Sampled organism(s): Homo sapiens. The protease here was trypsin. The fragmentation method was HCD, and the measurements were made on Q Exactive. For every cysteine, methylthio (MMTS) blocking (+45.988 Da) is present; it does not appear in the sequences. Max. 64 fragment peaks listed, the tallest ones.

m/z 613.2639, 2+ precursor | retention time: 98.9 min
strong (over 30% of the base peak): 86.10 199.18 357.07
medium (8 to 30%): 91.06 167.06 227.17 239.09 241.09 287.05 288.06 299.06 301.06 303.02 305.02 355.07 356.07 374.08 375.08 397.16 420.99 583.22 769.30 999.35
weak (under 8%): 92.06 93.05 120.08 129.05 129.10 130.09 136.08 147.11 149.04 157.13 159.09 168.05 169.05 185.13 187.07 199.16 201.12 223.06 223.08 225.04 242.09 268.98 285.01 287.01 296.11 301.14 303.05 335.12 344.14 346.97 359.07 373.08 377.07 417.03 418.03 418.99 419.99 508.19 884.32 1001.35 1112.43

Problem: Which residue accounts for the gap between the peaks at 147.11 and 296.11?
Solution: They sit 149.00 apart, and that matches cysteine (C) with methylthio (MMTS) blocking (residue mass 149.00).

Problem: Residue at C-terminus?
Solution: It is lysine (K).

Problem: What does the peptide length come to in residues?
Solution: It contains 10 residues.

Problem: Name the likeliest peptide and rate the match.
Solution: ILDDWGETCK (prob. 99%)

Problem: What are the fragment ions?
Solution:
- immonium L/I, 86.10
- y(1)-18, 129.10
- y(1)-17, 130.09
- y(1), 147.11
- immonium W, 159.09
- a(2), 199.18
- b(2), 227.17
- y(2), 296.11
- internal LDD, 344.14
- y(3), 397.16
- y(4)-18, 508.19
- y(5), 583.22
- y(6), 769.30
- y(7), 884.32
- y(8), 999.35
- y(9), 1112.43

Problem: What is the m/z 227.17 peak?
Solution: Ion b(2) is the peak at m/z 227.17: the first 2 residues (IL), charge 1+.

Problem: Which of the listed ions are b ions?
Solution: b2.

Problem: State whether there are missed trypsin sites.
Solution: Missed sites: 0.